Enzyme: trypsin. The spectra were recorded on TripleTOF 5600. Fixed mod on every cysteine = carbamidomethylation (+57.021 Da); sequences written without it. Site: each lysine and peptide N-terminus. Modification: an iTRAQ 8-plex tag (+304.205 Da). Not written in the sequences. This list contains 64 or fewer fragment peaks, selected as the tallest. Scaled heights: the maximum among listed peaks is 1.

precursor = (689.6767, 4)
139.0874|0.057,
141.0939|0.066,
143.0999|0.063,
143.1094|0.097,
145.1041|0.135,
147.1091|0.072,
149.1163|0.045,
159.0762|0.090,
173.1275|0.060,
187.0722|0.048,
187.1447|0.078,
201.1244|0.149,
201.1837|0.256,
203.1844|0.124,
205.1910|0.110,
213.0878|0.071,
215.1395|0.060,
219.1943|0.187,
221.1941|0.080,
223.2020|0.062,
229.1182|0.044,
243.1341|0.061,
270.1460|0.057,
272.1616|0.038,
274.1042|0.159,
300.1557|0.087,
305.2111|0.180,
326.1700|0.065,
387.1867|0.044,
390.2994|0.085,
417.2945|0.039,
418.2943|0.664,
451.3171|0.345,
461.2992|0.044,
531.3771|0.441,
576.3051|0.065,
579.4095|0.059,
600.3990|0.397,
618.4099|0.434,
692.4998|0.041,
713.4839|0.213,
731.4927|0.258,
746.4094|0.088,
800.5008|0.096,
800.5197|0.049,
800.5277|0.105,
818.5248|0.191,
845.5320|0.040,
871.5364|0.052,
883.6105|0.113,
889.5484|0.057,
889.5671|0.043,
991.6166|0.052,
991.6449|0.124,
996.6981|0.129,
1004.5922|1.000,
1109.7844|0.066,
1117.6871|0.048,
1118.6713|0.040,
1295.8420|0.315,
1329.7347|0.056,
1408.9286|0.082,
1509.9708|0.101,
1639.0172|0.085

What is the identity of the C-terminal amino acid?
Lysine, written K.

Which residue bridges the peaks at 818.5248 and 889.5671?
A residue mass of 71.0371, that of alanine (A), matches the observed gap of 71.0423.

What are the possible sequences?
ILSISADIETIGEILKK (confidence 0.99)

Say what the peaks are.
internal-SA 159.0762, internal-LS-CO 173.1275, internal-AD 187.0722, internal-TI-CO 187.1447, internal-LS 201.1244, internal-TI 215.1395, internal-DI 229.1182, internal-IE 243.1341, internal-ISA 272.1616, internal-SAD 274.1042, internal-ADI 300.1557, whole tag 305.2111, internal-ISAD 387.1867, a1 390.2994, b1 418.2943, y1 451.3171, b2 531.3771, b3-H2O 600.3990, b3 618.4099, b4-H2O 713.4839, b4 731.4927, b5-H2O 800.5197, b5 818.5248, y2 883.6105, b6 889.5671, y3 996.6981, b7 1004.5922, y4 1109.7844, b8 1117.6871, y6 1295.8420, b10-H2O 1329.7347, y7 1408.9286, y8 1509.9708, y9 1639.0172